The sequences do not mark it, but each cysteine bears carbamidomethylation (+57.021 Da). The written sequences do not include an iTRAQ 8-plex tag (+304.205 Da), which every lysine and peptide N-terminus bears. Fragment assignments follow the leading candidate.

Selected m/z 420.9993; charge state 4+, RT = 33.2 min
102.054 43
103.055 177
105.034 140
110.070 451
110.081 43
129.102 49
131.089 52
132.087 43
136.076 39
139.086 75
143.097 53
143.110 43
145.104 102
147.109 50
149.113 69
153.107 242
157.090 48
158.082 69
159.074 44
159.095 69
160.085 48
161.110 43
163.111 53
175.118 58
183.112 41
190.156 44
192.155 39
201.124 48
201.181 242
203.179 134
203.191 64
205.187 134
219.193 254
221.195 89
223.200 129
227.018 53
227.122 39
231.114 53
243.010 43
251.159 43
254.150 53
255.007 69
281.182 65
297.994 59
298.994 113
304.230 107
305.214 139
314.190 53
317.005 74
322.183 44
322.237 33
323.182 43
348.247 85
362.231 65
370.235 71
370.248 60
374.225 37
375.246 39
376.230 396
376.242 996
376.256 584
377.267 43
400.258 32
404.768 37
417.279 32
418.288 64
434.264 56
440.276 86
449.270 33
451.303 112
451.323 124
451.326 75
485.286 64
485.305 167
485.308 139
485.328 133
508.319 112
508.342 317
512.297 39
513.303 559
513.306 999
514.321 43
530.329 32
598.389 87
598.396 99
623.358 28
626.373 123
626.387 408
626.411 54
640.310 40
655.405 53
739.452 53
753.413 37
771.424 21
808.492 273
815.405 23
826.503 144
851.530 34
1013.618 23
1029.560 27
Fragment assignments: {"513.306": "b2+", "376.256": "b1+", "110.070": "H immonium", "626.387": "b3+", "508.342": "y2+", "808.492": "b5-H2O+", "826.503": "b5+", "485.308": "a2+", "305.214": "whole tag", "451.323": "y1+", "598.396": "a3+", "440.276": "b6-H2O++", "370.248": "b4++", "655.405": "y3+", "102.054": "E immonium", "449.270": "b6++"}
Plausible peptides:
1. AHLLSAEFGK (confidence 0.99)
Theoretical neutral mass: 1679.9820 Da
Precursor mass error: -8.3 ppm
Share of listed intensity explained: 34%
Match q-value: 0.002
Protein match: Spectrin beta chain (SPTB, A0ABI8ABE0)
Residues: 549-558
Protein's organism: Felis catus
Precursor neutral mass: 1679.968 Da
Order taken from the database: none

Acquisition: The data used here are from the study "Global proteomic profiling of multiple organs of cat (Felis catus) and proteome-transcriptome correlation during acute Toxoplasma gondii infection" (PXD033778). The analysed material came from Felis catus. Recorded for this sample: time: 7 days post-infection. The digestion used trypsin. Run on TripleTOF 5600.